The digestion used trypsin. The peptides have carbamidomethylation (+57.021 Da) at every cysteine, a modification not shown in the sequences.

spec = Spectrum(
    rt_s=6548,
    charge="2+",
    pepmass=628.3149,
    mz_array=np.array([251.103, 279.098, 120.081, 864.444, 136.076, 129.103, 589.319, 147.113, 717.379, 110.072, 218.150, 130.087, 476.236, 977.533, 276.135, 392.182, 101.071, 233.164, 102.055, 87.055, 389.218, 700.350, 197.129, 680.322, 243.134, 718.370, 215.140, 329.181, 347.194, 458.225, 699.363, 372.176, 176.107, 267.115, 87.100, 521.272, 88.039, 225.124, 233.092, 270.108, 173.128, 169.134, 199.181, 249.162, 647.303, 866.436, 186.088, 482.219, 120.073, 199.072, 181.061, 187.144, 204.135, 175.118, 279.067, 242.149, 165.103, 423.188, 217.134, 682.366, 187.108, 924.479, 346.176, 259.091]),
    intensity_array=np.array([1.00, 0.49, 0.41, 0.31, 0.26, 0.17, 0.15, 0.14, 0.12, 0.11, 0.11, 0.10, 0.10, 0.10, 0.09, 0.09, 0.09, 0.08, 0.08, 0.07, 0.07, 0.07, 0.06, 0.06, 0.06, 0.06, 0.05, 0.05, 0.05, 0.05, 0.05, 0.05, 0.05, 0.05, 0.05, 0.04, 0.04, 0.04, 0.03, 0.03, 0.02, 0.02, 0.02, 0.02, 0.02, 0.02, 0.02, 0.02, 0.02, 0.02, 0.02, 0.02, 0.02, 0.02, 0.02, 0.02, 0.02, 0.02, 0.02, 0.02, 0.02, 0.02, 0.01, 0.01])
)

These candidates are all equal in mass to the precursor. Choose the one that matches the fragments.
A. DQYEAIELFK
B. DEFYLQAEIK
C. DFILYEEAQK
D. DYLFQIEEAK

DYLFQIEEAK, choice D. Per candidate, the matched b and y ions number 1 for A, 1 for B, 1 for C and 10 for D.

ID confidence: very strong
Peak identities: 147.113: y1, 218.150: y2, 347.194: y3, 476.236: y4, 589.319: y5, 717.379: y6, 864.444: y7, 977.533: y8, 279.098: b2, 392.182: b3, 129.103: y1-H2O, 130.087: y1-NH3, 329.181: y3-H2O, 458.225: y4-H2O, 699.363: y6-H2O, 700.350: y6-NH3, 88.039: a1, 251.103: a2, 215.140: int(IE-CO), 225.124: int(IE-H2O), 242.149: int(QI), 243.134: int(IE), 259.091: int(EE), 276.135: int(FQ), 372.176: int(IEE), 389.218: int(LFQ), 101.071: Imm-Q, 102.055: Imm-E, 120.081: Imm-F, 136.076: Imm-Y